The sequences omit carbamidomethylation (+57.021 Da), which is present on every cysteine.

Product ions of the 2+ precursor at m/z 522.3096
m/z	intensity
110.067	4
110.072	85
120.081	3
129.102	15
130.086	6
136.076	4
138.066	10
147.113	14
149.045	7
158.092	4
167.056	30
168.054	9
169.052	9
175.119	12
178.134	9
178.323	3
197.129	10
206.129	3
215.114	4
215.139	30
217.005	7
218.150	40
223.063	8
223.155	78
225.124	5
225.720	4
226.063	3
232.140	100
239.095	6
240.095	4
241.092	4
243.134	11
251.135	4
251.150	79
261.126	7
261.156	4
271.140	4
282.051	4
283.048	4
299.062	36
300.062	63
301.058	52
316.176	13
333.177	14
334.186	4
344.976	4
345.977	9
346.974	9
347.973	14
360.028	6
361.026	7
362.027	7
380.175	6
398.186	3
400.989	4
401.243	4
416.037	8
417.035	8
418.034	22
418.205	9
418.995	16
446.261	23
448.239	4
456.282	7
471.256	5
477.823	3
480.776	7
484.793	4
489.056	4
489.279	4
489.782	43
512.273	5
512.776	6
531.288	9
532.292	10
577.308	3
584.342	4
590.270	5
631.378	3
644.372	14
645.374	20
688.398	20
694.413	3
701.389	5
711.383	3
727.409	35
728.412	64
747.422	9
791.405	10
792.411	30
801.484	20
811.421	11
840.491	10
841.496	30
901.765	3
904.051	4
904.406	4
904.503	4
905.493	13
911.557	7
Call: ELLK(gg)LDAK
Match probability: 0.90
Molecular formula: C46H82N12O15 | Error: +2.3 ppm | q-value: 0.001 | Protein match: 40s ribosomal protein s9 (A0A0F7SN08) | Residues: 58-65 | Organism: Phaffia rhodozyma | Neutral mass: 1042.605 Da | Residues the ladder does not order: E1-L2
Fragment annotation:
- y1, 147.113
- y2, 218.150
- y3, 333.177
- y4, 446.261
- y5, 688.398
- y6, 801.484
- y6^2, 401.243
- b2, 243.134
- y1-H2O, 129.102
- y1-NH3, 130.086
- b2-H2O, 225.124
- b5-NH3, 694.413
- a2, 215.139
Probable second peptide in the scan: HLM(ox)LLADGR, charge 2, m/z 521.28; its peaks: y1 175.119, y2 232.140, b2 251.150, b3 398.186, y4 418.205, y5 531.288, y6 644.372, y7 791.405

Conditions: Derived from Phaffia rhodozyma. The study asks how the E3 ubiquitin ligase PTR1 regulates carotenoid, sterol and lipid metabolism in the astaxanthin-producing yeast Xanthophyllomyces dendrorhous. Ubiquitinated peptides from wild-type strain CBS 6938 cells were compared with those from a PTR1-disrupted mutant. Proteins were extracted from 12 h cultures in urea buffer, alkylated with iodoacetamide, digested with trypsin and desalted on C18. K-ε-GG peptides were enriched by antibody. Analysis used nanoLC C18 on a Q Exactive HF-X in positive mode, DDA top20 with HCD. Sample conditions: strain: CBS 6938; material: cells; time: 12 h culture; extract: K-ε-GG ubiquitin remnant peptide enrichment. Protein digestion was performed with trypsin. MS instrument: Q Exactive HF-X | fragmentation: HCD.